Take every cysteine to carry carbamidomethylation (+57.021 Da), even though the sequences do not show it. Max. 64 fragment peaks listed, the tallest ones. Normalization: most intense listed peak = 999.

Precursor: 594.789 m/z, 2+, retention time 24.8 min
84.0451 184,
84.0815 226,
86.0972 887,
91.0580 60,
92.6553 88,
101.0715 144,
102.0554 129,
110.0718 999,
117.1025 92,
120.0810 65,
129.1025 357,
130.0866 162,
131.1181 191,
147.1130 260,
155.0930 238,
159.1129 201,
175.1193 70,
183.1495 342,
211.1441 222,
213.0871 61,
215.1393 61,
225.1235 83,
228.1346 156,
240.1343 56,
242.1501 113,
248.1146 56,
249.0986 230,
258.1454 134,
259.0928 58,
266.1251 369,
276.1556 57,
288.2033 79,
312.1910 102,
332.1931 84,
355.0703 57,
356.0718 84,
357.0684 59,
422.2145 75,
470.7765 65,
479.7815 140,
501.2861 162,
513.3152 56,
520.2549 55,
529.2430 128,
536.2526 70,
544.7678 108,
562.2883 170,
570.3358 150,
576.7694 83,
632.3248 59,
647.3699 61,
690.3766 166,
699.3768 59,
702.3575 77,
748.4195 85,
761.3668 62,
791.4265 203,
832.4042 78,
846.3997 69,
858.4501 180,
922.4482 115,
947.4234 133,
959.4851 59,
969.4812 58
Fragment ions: 86.10 [immonium L/I], 129.10 [y1-H2O], 147.11 [y1], 84.08 [immonium K-NH3], 84.05 [immonium E-H2O], 130.09 [y1-NH3], 101.07 [immonium Q], 258.15 [y2-H2O], 947.42 [y8], 102.06 [immonium E], 529.24 [y9-H2O^2], 242.15 [b2], 225.12 [b2-NH3], 832.40 [y7], 761.37 [y6], 632.32 [y5], 276.16 [y2]
Assignment: IQDAEENLEK
Chance of being right: 0.99
Close rivals: -
Modified residues: none
Monoisotopic mass: 1187.5670 Da
Protein's organism: Sparus aurata
Observed mass: 1187.563 Da

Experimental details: The specimen is from Sparus aurata. Conditions of this sample: material: skin mucus; treatment: hypoxia. Proteins were digested with trypsin. Instrument | Q Exactive.